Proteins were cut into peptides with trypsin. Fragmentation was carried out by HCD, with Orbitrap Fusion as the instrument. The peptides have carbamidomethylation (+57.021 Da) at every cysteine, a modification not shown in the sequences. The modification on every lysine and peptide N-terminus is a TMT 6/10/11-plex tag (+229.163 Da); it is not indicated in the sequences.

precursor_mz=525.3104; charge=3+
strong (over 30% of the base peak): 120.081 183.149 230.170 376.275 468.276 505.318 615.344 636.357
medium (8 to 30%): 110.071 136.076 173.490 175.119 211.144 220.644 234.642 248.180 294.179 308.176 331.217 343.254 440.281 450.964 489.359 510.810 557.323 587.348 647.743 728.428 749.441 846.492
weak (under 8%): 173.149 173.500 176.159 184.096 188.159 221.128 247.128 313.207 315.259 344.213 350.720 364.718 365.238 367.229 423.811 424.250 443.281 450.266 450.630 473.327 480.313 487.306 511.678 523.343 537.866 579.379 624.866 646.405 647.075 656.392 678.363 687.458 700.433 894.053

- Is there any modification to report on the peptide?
  None.

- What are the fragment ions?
  376.275	y1 +K
505.318	y2 +E
636.357	y3 +M
749.441	y4 +L
846.492	y5 +P
331.217	b1 +T
468.276	b2 +H
234.642	b2 2+
615.344	b3 +F
308.176	b3 2+
728.428	b4 +L
364.718	b4 2+
487.306	y2-H2O
450.266	b2-H2O
440.281	a2
587.348	a3
700.433	a4
183.149	internal LP-CO
211.144	internal LP
110.071	H immonium
120.081	F immonium
230.170	whole tag

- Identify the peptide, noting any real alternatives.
  THFLPLMEK [firm]

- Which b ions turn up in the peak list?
  b1, b2, b3 and b4.

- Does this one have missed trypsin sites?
  Zero missed sites.

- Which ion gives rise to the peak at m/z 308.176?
  The m/z 308.176 peak is b3 2+, meaning the first 3 residues (THF), charge 2+.